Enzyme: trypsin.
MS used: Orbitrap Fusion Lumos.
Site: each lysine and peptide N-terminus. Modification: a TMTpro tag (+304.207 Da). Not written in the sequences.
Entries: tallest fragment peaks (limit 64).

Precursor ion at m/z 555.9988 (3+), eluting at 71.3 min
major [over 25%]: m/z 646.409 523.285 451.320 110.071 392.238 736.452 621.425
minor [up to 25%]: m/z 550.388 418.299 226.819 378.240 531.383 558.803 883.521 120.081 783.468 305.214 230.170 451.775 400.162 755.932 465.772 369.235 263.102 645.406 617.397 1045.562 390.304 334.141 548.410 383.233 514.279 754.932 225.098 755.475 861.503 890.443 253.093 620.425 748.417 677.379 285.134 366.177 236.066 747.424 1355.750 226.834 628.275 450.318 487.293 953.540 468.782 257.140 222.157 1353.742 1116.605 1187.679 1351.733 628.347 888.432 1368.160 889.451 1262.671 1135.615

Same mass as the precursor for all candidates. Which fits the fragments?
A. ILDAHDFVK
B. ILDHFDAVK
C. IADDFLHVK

Answer: B

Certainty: very strong
Marked peaks: {"imm. H": 110.071, "imm. F": 120.081, "internal DH-CO": 225.098, "internal DH": 253.093, "internal HF-CO": 257.140, "internal FD": 263.102, "internal HF": 285.134, "whole tag": 305.214, "internal FDA": 334.141, "internal LDH": 366.177, "b4-H2O^2": 383.233, "a1": 390.304, "b4^2": 392.238, "internal DHF": 400.162, "b1": 418.299, "y1": 451.320, "b5^2": 465.772, "b6-H2O^2": 514.279, "b6^2": 523.285, "b2": 531.383, "y2": 550.388, "b7^2": 558.803, "y3": 621.425, "b3": 646.409, "y4": 736.452, "a4": 755.475, "b4": 783.468, "y5": 883.521, "b6": 1045.562, "b7": 1116.605, "y7": 1135.615}